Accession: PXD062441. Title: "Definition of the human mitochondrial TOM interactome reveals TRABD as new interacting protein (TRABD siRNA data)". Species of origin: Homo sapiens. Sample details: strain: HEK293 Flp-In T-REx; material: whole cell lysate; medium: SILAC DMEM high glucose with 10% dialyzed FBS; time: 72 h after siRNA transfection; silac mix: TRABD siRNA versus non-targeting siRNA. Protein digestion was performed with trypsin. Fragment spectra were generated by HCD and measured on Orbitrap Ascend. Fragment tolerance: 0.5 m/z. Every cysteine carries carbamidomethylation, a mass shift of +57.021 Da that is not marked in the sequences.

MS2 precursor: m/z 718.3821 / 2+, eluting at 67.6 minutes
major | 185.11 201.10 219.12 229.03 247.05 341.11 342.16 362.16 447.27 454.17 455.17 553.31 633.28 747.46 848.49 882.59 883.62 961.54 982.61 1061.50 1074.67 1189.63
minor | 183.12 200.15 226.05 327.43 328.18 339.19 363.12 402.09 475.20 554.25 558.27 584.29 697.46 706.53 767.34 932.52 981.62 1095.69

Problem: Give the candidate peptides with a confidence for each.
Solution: FVDILTNWYVR[Label:13C(6)15N(4)] (99%)

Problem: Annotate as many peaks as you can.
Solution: 1189.63 [y9+]; 961.54 [y7+]; 848.49 [y6+]; 219.12 [a2+]; 362.16 [b3+]; 1074.67 [y8+]; 185.11 [y1+]; 447.27 [y3+]; 747.46 [y5+]; 247.05 [b2+]; 229.03 [b2-H2O+]; 633.28 [y4+]; 475.20 [b4+]; 363.12 [b3+ M+1]

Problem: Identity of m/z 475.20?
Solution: Assignment for m/z 475.20: b4+, i.e. the first 4 residues (FVDI), charge 1+.

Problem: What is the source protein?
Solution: Isoleucine--tRNA ligase, cytoplasmic (IARS1, P41252), residues 726 to 736.